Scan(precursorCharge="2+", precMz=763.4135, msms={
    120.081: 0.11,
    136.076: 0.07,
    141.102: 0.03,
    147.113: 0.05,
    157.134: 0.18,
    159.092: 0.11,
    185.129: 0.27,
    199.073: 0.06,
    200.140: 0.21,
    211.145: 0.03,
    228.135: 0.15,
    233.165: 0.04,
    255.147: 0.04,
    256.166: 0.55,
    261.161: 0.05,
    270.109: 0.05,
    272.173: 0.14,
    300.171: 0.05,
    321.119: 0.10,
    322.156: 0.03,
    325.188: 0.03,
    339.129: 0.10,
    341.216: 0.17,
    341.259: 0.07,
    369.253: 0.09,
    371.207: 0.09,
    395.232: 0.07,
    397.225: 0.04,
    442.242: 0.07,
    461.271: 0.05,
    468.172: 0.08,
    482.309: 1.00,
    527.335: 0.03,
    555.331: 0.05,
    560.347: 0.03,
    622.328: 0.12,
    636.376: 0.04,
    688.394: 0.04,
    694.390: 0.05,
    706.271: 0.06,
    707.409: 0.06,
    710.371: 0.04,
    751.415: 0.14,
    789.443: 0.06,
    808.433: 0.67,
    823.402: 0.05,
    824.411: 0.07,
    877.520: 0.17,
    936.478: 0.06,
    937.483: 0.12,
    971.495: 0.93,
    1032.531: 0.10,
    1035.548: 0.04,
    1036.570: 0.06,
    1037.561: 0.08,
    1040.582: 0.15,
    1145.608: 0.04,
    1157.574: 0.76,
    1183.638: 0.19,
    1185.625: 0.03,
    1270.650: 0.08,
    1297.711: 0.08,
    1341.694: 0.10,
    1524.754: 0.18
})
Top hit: AIALWYGGPDPLPR (confidence 75%); ALALWYGGPDPLPR (confidence 25%)
Leucine and isoleucine cannot be told apart here.
Observed mass: 1524.812 Da
Annotation for the first candidate:
- 136.076: Y immonium
- 157.134: a2
- 159.092: W immonium
- 185.129: b2
- 211.145: PL internal
- 255.147: y2-NH3
- 256.166: b3
- 270.109: GPD internal
- 272.173: y2
- 300.171: LW internal
- 369.253: b4
- 371.207: ALW internal
- 482.309: y4
- 527.335: a5
- 555.331: b5
- 694.390: y6
- 751.415: y7
- 808.433: y8
- 971.495: y9
- 1157.574: y10
- 1270.650: y11
- 1341.694: y12

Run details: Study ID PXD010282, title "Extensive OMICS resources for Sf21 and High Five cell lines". Species in the dataset: Spodoptera frugiperda and Trichoplusia ni. Experimental condition: strain: High Five; material: cells; extract: tryptic peptides, high pH reversed-phase prefractionated; method: MaxQuant Andromeda peak list, HCD FTMS. Enzyme used for proteolysis: trypsin. Note that fragments of known charge are reported as if singly charged.